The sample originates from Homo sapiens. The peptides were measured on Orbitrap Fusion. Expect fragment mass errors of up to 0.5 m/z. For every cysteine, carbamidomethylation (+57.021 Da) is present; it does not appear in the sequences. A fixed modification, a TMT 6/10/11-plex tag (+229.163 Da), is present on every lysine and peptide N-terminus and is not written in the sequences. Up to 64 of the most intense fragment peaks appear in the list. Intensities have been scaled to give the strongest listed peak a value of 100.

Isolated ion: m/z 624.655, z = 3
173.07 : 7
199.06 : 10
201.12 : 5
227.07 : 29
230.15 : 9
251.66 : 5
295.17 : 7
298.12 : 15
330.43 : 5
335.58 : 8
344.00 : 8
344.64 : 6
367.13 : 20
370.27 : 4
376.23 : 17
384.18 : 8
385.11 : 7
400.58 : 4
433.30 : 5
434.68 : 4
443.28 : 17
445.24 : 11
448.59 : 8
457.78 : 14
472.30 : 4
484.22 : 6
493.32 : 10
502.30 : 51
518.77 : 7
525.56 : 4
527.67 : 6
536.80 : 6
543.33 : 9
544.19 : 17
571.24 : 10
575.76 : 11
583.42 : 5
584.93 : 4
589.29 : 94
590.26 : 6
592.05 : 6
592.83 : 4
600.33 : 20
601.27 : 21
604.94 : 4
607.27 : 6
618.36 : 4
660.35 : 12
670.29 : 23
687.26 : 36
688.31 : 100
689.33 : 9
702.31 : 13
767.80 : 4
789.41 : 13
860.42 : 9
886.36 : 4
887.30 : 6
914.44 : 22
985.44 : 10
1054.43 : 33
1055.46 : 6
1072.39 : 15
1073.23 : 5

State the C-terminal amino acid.
Lysine, symbol K.

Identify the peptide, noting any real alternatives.
GGVTGSPEASISGS[Phospho]K
Conf.: 99%

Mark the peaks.
251.66 y3-H3PO4²⁺, 295.17 y4-H3PO4²⁺, 376.23 y1, 384.18 b7-H2O²⁺, 443.28 b3, 445.24 y2-H3PO4, 457.78 b8²⁺, 484.22 b9-H2O²⁺, 493.32 b9²⁺, 502.30 y3-H3PO4, 527.67 b10-H2O²⁺, 536.80 b10²⁺, 543.33 y2, 544.19 b4 or y8²⁺, 589.29 y4-H3PO4, 590.26 y4-H3PO4+i, 600.33 y3, 601.27 b5, 660.35 a6, 670.29 b6-H2O or y4-NH3, 687.26 y4, 688.31 b6, 689.33 b6+i, 702.31 y5-H3PO4, 789.41 y6-H3PO4, 860.42 y7-H3PO4, 887.30 y6, 914.44 b8, 985.44 b9, 1054.43 b10-H2O, 1055.46 b10-H2O+i, 1072.39 b10, 1073.23 b10+i